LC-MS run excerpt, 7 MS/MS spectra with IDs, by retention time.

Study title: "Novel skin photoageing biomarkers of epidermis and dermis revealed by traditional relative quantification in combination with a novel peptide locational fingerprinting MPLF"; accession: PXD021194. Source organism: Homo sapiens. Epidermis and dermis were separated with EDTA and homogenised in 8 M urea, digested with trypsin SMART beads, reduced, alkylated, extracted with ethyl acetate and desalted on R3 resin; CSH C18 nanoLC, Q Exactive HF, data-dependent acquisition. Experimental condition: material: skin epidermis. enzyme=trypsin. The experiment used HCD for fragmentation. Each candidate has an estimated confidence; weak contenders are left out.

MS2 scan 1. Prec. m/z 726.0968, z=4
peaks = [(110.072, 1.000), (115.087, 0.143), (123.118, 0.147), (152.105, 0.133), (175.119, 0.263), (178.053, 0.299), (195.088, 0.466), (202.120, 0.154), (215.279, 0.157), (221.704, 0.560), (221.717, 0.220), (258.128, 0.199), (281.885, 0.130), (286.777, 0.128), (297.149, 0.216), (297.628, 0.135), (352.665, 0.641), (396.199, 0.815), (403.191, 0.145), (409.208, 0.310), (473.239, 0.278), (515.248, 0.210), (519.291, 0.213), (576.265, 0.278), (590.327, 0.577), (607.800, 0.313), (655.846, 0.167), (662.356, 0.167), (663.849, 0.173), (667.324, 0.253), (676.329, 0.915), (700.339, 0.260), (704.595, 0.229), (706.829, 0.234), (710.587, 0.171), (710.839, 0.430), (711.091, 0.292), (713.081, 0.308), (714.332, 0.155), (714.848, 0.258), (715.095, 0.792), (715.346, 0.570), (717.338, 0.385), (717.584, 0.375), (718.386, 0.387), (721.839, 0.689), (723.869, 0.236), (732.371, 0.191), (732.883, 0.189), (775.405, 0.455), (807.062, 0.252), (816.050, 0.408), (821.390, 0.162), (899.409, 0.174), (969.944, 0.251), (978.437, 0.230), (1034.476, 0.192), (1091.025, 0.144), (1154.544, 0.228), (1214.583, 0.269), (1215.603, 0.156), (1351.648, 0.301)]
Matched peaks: 175.12 = y1 +R | 519.29 = y5 | 590.33 = y6 +A | 718.39 = y7 +Q | 775.41 = y8 +G | 1214.58 = y13 | 607.80 = y13²⁺ | 1351.65 = y14 +H | 676.33 = y14²⁺ | 821.39 = y24³⁺ | 195.09 = b2 +HG | 352.67 = b6²⁺ | 409.21 = b7²⁺ +L | 473.24 = b8²⁺ +Q | 667.32 = y14-H2O²⁺ | 1154.54 = y23-NH3²⁺ | 110.07 = Imm-H
Match: HGSRHQ[+0.9840]LQSADSSRHSGTGHGQASSAVR selected as M+2 - 85%
Elemental formula: C114H183N47O43

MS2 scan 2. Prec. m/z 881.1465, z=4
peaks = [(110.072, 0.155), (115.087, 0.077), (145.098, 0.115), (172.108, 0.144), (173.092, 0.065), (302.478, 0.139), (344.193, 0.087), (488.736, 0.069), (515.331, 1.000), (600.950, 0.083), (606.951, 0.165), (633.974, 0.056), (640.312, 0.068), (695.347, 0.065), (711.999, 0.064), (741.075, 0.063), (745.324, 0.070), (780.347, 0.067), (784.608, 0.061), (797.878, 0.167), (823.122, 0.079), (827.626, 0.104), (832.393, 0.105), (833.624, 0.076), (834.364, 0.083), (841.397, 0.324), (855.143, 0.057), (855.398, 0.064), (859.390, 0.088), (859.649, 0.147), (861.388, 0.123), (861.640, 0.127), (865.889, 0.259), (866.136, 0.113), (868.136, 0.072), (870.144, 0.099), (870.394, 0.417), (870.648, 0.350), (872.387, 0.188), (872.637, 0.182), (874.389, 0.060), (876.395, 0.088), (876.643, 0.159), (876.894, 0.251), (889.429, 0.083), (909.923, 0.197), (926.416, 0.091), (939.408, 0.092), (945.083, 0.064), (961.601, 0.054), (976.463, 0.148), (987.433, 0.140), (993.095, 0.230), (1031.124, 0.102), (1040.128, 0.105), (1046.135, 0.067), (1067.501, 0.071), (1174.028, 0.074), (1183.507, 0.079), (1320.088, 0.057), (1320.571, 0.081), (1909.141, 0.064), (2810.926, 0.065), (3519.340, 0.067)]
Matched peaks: 695.35 = y6 | 889.43 = y8 +GH | 976.46 = y9 +S | 488.74 = y9²⁺ | 797.88 = y15²⁺ | 841.40 = y16²⁺ +S | 909.92 = y17²⁺ +H | 606.95 = y17³⁺ | 1067.50 = y20²⁺ +SEV | 712.00 = y20³⁺ | 1320.09 = y25²⁺ | 945.08 = y27³⁺ +GH | 993.10 = y29³⁺ +GS | 823.12 = y31⁴⁺ +RR | 855.14 = y33⁴⁺ +AG | 173.09 = b2 +TA | 145.10 = a2 | 110.07 = Imm-H | 855.40 = y33⁴⁺ 13C
Match: TAGRRGSGHSESSDSEVHSGVSHTHSGHTYGQAR selected as M+3 - 90%
Elemental formula: C140H216N54O54

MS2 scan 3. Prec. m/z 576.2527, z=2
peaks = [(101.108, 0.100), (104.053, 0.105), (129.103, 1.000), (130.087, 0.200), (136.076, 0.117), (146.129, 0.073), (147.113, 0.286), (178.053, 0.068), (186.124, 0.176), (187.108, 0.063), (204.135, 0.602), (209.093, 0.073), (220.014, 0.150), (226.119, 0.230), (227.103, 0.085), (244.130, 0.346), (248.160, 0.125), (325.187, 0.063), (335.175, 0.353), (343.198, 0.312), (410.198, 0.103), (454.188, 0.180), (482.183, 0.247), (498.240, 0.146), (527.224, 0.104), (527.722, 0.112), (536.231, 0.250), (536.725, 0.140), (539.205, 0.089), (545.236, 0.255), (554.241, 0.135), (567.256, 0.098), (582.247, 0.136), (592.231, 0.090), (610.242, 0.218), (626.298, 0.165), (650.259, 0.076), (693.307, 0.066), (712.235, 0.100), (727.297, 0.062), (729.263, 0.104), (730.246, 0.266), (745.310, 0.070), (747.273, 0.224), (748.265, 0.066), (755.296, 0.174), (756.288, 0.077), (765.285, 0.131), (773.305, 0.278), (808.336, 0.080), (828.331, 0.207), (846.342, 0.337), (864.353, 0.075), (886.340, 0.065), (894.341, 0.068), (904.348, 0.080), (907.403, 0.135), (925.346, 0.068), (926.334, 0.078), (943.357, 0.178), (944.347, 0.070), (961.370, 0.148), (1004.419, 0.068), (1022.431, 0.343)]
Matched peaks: 147.11 = y1 +K | 248.16 = y2 +T | 244.13 = b2 +KD | 343.20 = b3 +V | 482.18 = b4 +D[+23.9581] | 539.21 = b5 +G | 610.24 = b6 +A | 773.31 = b7 +Y | 904.35 = b8 +M | 129.10 = y1-H2O | 130.09 = y1-NH3 | 226.12 = b2-H2O | 227.10 = b2-NH3 | 325.19 = b3-H2O | 592.23 = b6-H2O | 755.30 = b7-H2O | 886.34 = b8-H2O | 101.11 = a1 | 454.19 = a4 | 582.25 = a6 | 745.31 = a7 | 104.05 = Imm-M | 136.08 = Imm-Y
Match: KDVDGAYMTK with an aluminium ion in place of three protons (+23.958 Da) (unlocalised) - 90%

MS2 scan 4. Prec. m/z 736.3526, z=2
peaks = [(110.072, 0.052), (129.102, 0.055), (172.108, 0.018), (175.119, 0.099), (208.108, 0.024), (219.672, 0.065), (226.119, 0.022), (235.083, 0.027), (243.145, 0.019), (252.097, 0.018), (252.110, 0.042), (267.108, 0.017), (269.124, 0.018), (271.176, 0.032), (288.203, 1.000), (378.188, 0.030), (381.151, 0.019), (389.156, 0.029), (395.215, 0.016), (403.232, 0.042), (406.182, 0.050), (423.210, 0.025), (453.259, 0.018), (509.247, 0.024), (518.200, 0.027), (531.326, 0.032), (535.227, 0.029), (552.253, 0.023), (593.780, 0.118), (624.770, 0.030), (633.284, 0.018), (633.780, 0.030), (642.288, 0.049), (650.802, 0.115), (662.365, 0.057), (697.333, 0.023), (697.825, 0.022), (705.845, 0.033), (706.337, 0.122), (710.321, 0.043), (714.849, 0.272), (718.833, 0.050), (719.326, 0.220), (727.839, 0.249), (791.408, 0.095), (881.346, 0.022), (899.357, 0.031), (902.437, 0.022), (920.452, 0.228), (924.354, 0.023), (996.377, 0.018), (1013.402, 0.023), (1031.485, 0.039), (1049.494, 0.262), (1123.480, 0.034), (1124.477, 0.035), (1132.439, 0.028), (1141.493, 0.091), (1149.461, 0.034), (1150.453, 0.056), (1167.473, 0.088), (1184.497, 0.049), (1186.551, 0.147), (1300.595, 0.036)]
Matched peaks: 175.12 = y1 +R | 288.20 = y2 +L | 403.23 = y3 +D | 531.33 = y4 +K | 662.37 = y5 +M | 791.41 = y6 +E | 920.45 = y7 +E | 1049.49 = y8 +E | 1186.55 = y9 +H | 593.78 = y9²⁺ | 1300.60 = y10 +N | 650.80 = y10²⁺ | 172.11 = b1 +[+43.0058]-K | 423.21 = b3 +NH | 552.25 = b4 +E | 1184.50 = b9 | 271.18 = y2-NH3 | 902.44 = y7-H2O | 1031.49 = y8-H2O | 642.29 = y10-NH3²⁺ | 269.12 = b2-NH3 | 406.18 = b3-NH3 | 535.23 = b4-NH3 | 924.35 = b7-NH3 | 1167.47 = b9-NH3 | 395.22 = a3 | 727.84 = prec-NH3²⁺ | 252.11 = NH internal | 267.11 = HE internal | 381.15 = NHE internal | 110.07 = Imm-H
Match: [+43.0058]-KNHEEEMKDLR - 90%
Elemental formula: C59H98N20O22S; Error: +1.4 ppm

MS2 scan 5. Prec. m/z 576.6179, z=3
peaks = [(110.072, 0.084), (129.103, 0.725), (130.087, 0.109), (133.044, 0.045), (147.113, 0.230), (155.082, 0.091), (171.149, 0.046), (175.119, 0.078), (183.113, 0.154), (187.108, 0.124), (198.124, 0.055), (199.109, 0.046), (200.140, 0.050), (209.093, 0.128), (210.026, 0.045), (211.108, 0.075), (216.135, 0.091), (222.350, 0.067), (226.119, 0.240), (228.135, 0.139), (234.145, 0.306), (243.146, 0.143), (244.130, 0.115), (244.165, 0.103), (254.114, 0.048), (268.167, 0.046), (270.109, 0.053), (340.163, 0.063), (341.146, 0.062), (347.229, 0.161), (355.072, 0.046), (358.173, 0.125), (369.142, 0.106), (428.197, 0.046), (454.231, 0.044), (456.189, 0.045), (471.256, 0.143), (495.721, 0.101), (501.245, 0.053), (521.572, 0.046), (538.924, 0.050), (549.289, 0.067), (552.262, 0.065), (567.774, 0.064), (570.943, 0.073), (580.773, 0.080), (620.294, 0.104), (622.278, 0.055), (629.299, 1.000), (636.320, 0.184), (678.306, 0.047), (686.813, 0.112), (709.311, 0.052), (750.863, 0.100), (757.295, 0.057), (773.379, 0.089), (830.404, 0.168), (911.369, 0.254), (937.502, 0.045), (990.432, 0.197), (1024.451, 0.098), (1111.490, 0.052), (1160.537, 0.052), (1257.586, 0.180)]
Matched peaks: 147.11 = y1 +K | 234.15 = y2 +S | 347.23 = y3 +I | 549.29 = y5 +SD | 636.32 = y6 +S | 773.38 = y7 +H | 830.40 = y8 +G | 990.43 = y9 +C[+57.0215] | 495.72 = y9²⁺ | 552.26 = y10²⁺ +L | 1160.54 = y11 +G | 580.77 = y11²⁺ | 1257.59 = y12 +P | 629.30 = y12²⁺ | 686.81 = y13²⁺ +D | 750.86 = y14²⁺ +K | 538.92 = y15³⁺ +N | 228.14 = b2 +IN | 471.26 = b4 +KD | 129.10 = y1-H2O | 130.09 = y1-NH3 | 216.14 = y2-H2O | 620.29 = y12-H2O²⁺ | 678.31 = y13-NH3²⁺ | 211.11 = b2-NH3 | 454.23 = b4-NH3 | 200.14 = a2 | 570.94 = prec-NH3³⁺ | 155.08 = PG internal | 243.15 = NK internal | 244.13 = KD internal | 268.17 = PGL internal | 270.11 = DPG internal | 358.17 = NKD internal | 428.20 = PGLC[+57.0215] internal | 622.28 = PGLC[+57.0215]GH internal | 110.07 = Imm-H | 133.04 = Imm-C(cam)
Match: INKDPGLC[+57.0215]GHSSDISK - 99%
Elemental formula: C71H118N22O26S; Error: +0.6 ppm

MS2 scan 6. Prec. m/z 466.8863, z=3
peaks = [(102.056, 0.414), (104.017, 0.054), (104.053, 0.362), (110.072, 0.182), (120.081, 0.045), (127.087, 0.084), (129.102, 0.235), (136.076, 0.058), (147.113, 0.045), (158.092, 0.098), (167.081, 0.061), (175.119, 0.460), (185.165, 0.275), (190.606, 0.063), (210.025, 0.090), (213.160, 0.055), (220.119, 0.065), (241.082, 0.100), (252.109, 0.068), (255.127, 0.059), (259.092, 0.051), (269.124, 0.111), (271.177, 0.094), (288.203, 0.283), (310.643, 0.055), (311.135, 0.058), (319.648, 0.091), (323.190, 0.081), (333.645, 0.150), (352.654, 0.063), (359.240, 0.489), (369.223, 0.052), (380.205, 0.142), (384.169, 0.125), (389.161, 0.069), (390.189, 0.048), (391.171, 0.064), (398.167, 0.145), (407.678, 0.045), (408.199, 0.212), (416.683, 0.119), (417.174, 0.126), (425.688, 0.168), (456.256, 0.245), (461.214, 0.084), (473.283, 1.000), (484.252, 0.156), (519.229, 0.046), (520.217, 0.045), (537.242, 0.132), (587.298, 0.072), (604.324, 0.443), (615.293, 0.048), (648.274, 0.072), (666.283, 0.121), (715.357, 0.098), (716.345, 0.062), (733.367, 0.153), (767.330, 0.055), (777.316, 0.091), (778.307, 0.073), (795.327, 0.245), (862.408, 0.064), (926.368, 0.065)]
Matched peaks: 175.12 = y1 +R | 288.20 = y2 +L | 359.24 = y3 +A | 473.28 = y4 +N | 604.32 = y5 +M | 733.37 = y6 +E | 862.41 = y7 +E | 136.08 = b2²⁺ +[+27.9949]-KN | 408.20 = b3 +H | 537.24 = b4 +E | 269.12 = b4²⁺ | 666.28 = b5 +E | 333.65 = b5²⁺ | 795.33 = b6 +E | 398.17 = b6²⁺ | 926.37 = b7 +M | 158.09 = y1-NH3 | 271.18 = y2-NH3 | 456.26 = y4-NH3 | 587.30 = y5-NH3 | 715.36 = y6-H2O | 716.35 = y6-NH3 | 390.19 = b3-H2O | 391.17 = b3-NH3 | 519.23 = b4-H2O | 520.22 = b4-NH3 | 648.27 = b5-H2O | 777.32 = b6-H2O | 778.31 = b6-NH3 | 389.16 = b6-H2O²⁺ | 129.10 = a1 | 380.21 = a3 | 767.33 = a6 | 461.21 = prec-NH3³⁺ | 241.08 = EE-H2O internal | 252.11 = NH internal | 259.09 = EE internal | 102.06 = Imm-E | 104.05 = Imm-M | 110.07 = Imm-H
Match: [+27.9949]-KNHEEEMNALR - 85%
Elemental formula: C56H91N19O21S; Error: +0.9 ppm

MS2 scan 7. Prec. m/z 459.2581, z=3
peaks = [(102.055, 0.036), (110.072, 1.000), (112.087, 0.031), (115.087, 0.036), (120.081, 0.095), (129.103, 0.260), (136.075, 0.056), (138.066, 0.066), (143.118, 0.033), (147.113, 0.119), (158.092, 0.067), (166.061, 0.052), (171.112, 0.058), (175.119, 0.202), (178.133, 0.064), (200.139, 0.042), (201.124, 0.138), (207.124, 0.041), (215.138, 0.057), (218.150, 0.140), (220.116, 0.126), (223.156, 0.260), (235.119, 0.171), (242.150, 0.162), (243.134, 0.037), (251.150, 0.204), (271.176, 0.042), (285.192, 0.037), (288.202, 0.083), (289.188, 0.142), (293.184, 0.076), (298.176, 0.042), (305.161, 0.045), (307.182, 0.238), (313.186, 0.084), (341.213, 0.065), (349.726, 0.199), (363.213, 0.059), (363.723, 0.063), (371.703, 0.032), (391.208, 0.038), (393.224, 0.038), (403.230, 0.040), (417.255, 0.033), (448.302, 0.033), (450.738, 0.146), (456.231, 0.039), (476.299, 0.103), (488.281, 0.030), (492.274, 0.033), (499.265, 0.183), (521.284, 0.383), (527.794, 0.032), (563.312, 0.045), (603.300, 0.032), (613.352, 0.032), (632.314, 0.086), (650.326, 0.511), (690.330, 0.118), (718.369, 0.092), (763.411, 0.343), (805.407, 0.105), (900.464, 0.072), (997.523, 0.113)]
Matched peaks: 175.12 = y1 +R | 393.22 = y3 +AF | 521.28 = y5 +GA | 650.33 = y6 +E | 763.41 = y7 +L | 900.46 = y8 +H | 450.74 = y8²⁺ | 997.52 = y9 +P | 499.27 = y9²⁺ | 563.31 = y10²⁺ +K | 251.15 = b2 +HL | 476.30 = b4 +KP | 613.35 = b5 +H | 307.18 = b5²⁺ | 363.72 = b6²⁺ +L | 492.27 = b9²⁺ +EGA | 527.79 = b10²⁺ +A | 158.09 = y1-NH3 | 305.16 = y2-NH3 | 632.31 = y6-H2O | 298.18 = b5-H2O²⁺ | 223.16 = a2 | 448.30 = a4 | 207.12 = PH-CO internal | 215.14 = LE-CO internal | 235.12 = PH internal | 243.13 = LE internal | 363.21 = KPH internal | 102.06 = Imm-E | 110.07 = Imm-H | 112.09 = Imm-R-NH3 | 120.08 = Imm-F
Match: HLKPHLEGAAFR - 99%
Elemental formula: C63H98N20O15; Error: +0.3 ppm